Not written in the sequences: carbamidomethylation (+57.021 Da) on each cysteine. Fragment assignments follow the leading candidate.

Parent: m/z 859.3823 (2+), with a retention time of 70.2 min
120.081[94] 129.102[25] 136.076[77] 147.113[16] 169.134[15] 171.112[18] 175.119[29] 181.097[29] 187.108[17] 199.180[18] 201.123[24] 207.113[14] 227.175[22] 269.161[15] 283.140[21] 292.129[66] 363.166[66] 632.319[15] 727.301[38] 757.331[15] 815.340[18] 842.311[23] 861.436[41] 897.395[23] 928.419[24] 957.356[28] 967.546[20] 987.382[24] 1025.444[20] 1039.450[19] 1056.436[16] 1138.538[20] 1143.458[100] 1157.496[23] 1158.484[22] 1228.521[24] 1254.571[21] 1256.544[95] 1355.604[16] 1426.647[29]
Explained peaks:
m/z 175.12: y_1
m/z 727.30: y_6
m/z 957.36: y_8
m/z 1143.46: y_10
m/z 1256.54: y_11
m/z 1426.65: y_13
m/z 292.13: b_2
m/z 363.17: b_3
m/z 1355.60: b_12
m/z 171.11: internal AV
m/z 187.11: internal SV
m/z 201.12: internal LS
m/z 120.08: immonium F
m/z 136.08: immonium Y
Potential peptides:
1. YQAVLSVDDCFGMGR (confidence 90%)
Modifications: only the fixed ones
Monoisotopic mass: 1716.7600 Da
Backbone bonds with an ion: 8 of 14
Measured neutral mass: 1716.750 Da

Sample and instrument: The origin of the sample is Ovis aries. Experimental condition: material: primary lymphatic muscle cells (cultured); medium: DMEM high glucose with 10% fetal bovine serum; pooling: cells pooled from three sheep by leg of origin. Peptides were produced with trypsin as the protease. Spectra were acquired on Q Exactive.